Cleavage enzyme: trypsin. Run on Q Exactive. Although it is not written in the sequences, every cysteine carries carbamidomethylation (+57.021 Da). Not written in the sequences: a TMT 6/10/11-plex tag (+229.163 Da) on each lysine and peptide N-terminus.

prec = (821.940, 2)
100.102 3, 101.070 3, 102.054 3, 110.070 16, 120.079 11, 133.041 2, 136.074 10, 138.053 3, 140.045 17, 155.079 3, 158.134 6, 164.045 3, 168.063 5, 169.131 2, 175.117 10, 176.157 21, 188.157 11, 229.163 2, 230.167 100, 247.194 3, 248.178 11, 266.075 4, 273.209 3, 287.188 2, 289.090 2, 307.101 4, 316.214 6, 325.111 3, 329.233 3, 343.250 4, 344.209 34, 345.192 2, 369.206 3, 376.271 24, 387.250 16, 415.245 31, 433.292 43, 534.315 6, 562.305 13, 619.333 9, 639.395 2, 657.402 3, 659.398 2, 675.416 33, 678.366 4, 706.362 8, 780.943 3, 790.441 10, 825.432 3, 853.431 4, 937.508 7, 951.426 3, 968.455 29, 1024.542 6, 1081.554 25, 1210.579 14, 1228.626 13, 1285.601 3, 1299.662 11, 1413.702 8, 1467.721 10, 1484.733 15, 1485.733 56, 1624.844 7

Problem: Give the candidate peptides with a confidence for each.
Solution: NAFGSFDLEGK, 0.99

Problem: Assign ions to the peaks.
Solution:
230.17	intact tag
433.29	y2
344.21	b1
675.42	y4
415.25	b2
968.46	b7
376.27	y1
387.25	a2
1210.58	b9
1228.63	y9
1299.66	y10
120.08	immonium F
790.44	y5
619.33	b4
706.36	b5
937.51	y6
1024.54	y7
534.32	a3
316.21	a1
853.43	b6
678.37	a5
102.05	immonium E
657.40	y4-H2O
951.43	b7-NH3
825.43	a6